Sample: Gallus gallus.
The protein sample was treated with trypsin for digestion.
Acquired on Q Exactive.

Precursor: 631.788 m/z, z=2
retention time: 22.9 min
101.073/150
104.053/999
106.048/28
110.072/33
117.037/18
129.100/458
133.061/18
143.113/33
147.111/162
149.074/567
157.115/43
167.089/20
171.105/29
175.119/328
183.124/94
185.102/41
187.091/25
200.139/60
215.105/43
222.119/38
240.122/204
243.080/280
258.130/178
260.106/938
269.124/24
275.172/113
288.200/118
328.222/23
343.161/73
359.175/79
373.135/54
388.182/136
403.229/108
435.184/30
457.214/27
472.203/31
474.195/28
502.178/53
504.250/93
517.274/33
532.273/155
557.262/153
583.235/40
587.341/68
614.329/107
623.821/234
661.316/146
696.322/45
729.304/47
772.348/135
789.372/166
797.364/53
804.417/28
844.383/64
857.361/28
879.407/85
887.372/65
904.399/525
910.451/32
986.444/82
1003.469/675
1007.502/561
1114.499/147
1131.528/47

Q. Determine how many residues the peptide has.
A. 10 residues.

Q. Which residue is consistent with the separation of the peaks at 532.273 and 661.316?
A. The gap amounts to 129.043; the matching residue is glutamate (E) at residue mass 129.043.

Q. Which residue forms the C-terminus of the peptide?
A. K = lysine.

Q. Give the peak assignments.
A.
ion	m/z
y1	147.11
y2	275.17
y3	403.23
y4	532.27
y5	661.32
y6	789.37
y7	904.40
y8	1003.47
y9	1131.53
b2	260.11
b3	359.18
b4	474.20
y6-NH3	772.35
y7-NH3	887.37
y8-NH3	986.44
y9-NH3	1114.50
y9-H2O^2+	557.26
b2-NH3	243.08
int. QVD	343.16
int. DQE	373.14
int. VDQE	472.20
int. DQEE	502.18
immonium M	104.05

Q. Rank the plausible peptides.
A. MQVDQEEQQK (0.99)